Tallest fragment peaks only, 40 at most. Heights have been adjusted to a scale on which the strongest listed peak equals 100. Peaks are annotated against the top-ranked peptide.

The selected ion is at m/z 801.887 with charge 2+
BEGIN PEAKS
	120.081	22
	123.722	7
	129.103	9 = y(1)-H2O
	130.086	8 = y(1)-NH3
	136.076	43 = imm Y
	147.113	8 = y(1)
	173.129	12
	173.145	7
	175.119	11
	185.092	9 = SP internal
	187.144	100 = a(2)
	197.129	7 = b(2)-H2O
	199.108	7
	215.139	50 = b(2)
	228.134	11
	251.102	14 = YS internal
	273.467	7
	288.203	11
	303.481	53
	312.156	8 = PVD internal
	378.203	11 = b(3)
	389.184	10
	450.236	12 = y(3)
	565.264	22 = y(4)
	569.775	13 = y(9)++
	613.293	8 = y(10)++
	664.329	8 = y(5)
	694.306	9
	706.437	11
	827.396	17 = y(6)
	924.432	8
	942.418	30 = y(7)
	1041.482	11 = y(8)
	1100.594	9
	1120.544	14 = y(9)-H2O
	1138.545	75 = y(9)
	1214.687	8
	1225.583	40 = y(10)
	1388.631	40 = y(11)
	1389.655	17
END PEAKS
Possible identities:
1. TLYSPVDYVDTW(ox)K [75%]

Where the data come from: Origin (species): Drosophila melanogaster. Cells were separated with a subcellular protein fractionation kit with an adapted MNase step, then digested by iST with SP3. Peptides were run on nanoLC C18 with a 50-min gradient and DDA on a Q Exactive HF or Orbitrap Exploris 480. Experimental condition: material: cultured cells; medium: Schneider's Drosophila medium; time: 48 h. Enzymatic digestion was performed using trypsin. Fragment spectra were generated by HCD and measured on Q Exactive HF.